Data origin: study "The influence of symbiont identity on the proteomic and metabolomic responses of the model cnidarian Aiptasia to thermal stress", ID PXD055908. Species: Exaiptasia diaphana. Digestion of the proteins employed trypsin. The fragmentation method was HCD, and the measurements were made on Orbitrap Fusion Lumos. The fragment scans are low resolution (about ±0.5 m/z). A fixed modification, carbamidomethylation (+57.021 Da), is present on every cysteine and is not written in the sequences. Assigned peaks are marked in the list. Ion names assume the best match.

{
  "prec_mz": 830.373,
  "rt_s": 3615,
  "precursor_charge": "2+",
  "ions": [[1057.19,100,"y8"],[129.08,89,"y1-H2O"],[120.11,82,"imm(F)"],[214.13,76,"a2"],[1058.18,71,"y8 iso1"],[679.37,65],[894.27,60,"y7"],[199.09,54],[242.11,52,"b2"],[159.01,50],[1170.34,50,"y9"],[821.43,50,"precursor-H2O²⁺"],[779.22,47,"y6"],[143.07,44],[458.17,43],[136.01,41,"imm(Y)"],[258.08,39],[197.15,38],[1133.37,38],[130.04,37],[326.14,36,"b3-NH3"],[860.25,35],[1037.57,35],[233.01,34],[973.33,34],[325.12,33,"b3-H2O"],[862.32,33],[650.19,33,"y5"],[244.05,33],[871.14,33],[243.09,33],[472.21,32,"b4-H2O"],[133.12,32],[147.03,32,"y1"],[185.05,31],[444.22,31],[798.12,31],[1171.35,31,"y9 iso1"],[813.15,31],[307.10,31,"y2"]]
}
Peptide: QLTFLYDENDNCK
Probability correct: 0.99
Modified residues: only the fixed ones
Chemical formula: C71H106N18O26S
Protein match: non-specific serine/threonine protein kinase (A0A913YCT5)
Residues: 16928-16940
Measured neutral mass: 1658.731 Da